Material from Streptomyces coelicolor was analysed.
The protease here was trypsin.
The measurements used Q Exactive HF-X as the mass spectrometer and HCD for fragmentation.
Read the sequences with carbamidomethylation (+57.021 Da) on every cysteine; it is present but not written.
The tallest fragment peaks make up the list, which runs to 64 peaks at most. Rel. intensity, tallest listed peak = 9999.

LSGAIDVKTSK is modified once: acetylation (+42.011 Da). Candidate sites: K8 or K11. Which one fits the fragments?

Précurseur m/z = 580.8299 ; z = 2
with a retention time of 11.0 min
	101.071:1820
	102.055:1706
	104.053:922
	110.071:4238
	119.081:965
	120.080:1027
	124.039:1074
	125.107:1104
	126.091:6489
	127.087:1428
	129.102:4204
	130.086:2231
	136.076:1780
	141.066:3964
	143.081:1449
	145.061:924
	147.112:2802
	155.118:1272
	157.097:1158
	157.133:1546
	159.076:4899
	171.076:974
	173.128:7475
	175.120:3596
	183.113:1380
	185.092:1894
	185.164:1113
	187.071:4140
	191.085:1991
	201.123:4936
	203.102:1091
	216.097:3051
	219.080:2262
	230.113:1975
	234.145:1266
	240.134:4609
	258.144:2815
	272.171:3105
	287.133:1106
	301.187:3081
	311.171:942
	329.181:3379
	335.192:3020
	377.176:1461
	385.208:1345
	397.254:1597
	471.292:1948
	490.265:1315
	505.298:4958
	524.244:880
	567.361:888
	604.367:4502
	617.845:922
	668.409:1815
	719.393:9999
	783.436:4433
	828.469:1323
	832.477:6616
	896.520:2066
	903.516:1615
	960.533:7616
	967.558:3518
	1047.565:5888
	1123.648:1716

The modification must be on K8, not on K11, to fit y1 at 147.112, y2 at 234.145 and y3 at 335.192. The site is K8, and the peptide is written LSGAIDVK[+42.0106]TSK.

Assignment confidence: 0.99
Assigned peaks: 126.091 imm(K(ac)-NH3), 129.102 y1-H2O, 130.086 y1-NH3, 145.061 SG internal, 147.112 y1, 173.128 a2, 183.113 b2-H2O, 201.123 b2, 216.097 SGA internal, 234.145 y2, 240.134 b3-H2O, 258.144 b3, 301.187 a4, 311.171 b4-H2O, 329.181 b4, 335.192 y3, 385.208 DVK[+42.0106] internal, 505.298 y4, 604.367 y5, 719.393 y6, 832.477 y7, 903.516 y8, 960.533 y9, 1047.565 y10